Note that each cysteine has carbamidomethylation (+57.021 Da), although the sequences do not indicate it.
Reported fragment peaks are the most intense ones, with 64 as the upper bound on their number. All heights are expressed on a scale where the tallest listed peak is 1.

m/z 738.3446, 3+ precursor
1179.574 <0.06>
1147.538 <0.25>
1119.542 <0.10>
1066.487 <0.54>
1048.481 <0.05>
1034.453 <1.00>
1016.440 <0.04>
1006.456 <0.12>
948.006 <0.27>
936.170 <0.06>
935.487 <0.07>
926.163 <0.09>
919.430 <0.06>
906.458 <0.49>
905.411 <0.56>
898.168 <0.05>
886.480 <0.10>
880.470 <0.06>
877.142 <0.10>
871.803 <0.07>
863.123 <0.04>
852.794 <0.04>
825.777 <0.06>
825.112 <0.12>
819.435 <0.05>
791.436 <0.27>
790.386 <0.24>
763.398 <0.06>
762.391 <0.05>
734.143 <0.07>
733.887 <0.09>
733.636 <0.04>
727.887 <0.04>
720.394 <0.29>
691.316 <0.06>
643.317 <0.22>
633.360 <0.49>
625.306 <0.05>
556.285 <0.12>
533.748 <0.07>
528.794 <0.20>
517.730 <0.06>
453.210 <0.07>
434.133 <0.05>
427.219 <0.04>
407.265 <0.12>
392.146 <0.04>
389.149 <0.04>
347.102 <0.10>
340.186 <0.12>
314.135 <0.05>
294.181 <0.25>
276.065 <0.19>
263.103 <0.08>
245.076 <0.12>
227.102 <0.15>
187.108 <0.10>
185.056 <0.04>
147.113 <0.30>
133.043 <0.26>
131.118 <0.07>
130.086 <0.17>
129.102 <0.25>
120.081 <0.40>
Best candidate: DVRNASFDELCDASPELFK
Estimated probability: 0.99
Lower-ranked matches: none
Modified residues: only the fixed ones
Monoisotopic mass: 2212.0106 Da
Mass error: +0.6 ppm
Intensity explained: 81%
Taxon: Trichoplusia ni
Measured neutral mass: 2212.012 Da
Order not shown by the fragments: D1-A5, P15-E16
Interpreted peaks: 120.08: imm. F; 129.10: y1-H2O; 130.09: y1-NH3; 133.04: imm. C(cam); 147.11: y1; 187.11: a2; 227.10: PE internal; 245.08: DE internal; 263.10: FD internal; 276.07: CD internal; 294.18: y2; 314.14: SPE internal; 340.19: PEL internal; 347.10: CDA internal; 389.15: LCD internal; 392.15: FDE internal; 407.27: y3; 427.22: SPEL internal; 434.13: CDAS internal; 453.21: b8 2+; 517.73: b9 2+; 533.75: y9 2+; 556.29: b5; 625.31: b6-H2O; 633.36: y5; 643.32: b6; 720.39: y6; 762.39: a7; 790.39: b7; 791.44: y7; 905.41: b8; 906.46: y8; 1006.46: a9; 1016.44: b9-H2O; 1034.45: b9; 1048.48: y9-H2O; 1066.49: y9; 1119.54: a10; 1147.54: b10; 1179.57: y10

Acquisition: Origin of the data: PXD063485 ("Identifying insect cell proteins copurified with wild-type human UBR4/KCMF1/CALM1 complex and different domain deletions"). Sample organism: Trichoplusia ni. Sample conditions: strain: High Five cells; material: purified recombinant human UBR4/KCMF1/CALM1 complex with copurified insect proteins; extract: HisTrap affinity and size-exclusion purification. Peptides were generated by digestion with trypsin. How were the spectra acquired? On Orbitrap Exploris 480, using HCD.